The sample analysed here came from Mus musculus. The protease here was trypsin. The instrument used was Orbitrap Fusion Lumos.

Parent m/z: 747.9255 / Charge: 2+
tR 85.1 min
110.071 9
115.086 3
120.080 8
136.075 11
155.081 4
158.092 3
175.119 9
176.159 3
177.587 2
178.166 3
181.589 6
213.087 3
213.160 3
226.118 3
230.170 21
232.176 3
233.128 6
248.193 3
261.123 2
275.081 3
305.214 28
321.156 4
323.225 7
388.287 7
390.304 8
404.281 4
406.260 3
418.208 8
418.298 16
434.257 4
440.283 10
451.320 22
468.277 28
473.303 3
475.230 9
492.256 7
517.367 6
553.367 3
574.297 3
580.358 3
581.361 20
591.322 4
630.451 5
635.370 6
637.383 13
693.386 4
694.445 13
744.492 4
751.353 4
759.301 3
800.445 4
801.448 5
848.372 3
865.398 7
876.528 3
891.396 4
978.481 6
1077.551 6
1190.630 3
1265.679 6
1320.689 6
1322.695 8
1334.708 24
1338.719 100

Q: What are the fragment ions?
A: y1 +R = 175.119; y4 +GPY = 492.256; y5 +V = 591.322; y6 +C[Carbamidomethyl] = 751.353; y7 +N = 865.398; y8 +L = 978.481; y9 +V = 1077.551; b1 +[TMTpro]-L = 418.298; b2 +V = 517.367; b3 +L = 630.451; b4 +N = 744.492; y1-NH3 = 158.092; y2-NH3 = 321.156; y3-NH3 = 418.208; y4-NH3 = 475.230; y5-NH3 = 574.297; y7-NH3 = 848.372; a1 = 390.304; immonium Y = 136.075; intact tag = 305.214

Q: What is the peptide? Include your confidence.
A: [TMTpro]-LVLNC[Carbamidomethyl]VGPYR 99%

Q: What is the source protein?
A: Saccharopine dehydrogenase-like oxidoreductase (Sccpdh, Q8R127), residues 94 to 103.

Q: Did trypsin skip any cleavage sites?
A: Zero.

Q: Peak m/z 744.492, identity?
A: At m/z 744.492 the ion is b4, which denotes the first 4 residues (LVLN), charge 1+.

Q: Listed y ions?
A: y1, y4, y5, y6, y7, y8 and y9.